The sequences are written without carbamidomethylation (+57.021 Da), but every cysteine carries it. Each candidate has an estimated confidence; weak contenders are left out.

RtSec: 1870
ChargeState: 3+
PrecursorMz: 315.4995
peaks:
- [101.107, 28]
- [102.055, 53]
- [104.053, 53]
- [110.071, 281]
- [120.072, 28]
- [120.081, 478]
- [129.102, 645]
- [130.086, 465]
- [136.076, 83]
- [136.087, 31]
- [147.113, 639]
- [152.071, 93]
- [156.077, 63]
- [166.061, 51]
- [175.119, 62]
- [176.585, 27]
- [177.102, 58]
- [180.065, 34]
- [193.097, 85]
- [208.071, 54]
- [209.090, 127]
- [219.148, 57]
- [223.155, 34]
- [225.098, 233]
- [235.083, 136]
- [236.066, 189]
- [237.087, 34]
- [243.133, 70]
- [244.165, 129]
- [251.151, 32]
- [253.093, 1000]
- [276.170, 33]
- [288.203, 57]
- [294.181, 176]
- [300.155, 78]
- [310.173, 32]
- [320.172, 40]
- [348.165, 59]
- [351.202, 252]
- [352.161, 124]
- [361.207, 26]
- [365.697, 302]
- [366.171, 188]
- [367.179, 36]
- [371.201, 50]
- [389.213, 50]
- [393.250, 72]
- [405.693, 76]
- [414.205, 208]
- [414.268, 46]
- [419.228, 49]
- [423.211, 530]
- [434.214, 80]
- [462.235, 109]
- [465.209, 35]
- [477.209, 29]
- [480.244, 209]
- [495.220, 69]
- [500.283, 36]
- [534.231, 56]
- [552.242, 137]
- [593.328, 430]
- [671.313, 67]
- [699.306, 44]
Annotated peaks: 101.11 is immonium K, 102.06 is immonium E, 110.07 is immonium H, 120.08 is immonium F, 129.10 is y1-H2O, 130.09 is y1-NH3, 147.11 is y1, 176.59 is b3 2+, 223.16 is internal-HI-CO, 225.10 is internal-DH-CO, 243.13 is internal-IE, 251.15 is internal-HI, 253.09 is internal-DH, 276.17 is y2-H2O, 294.18 is y2, 300.16 is internal-IEG, 351.20 is y3, 352.16 is b3, 365.70 is y6 2+, 414.21 is y7-H2O 2+, 423.21 is y7 2+, 462.24 is y4-H2O, 480.24 is y4, 495.22 is internal-DHIE, 593.33 is y5
Putative IDs:
1. VDHIEGFK (prob. 0.99)
Modifications: none
Elemental formula: C43H65N11O13
Calculated mass: 943.4763 Da
Error: +0.4 ppm
Backbone bonds with an ion: 7 of 7
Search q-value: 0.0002
Order taken from the database: none

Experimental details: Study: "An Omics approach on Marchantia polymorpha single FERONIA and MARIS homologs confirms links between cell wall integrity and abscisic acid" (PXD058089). Species of origin: Marchantia polymorpha. Proteins were proteolysed with trypsin. Mass spectrometer: Q Exactive Plus. Fragmentation method: HCD.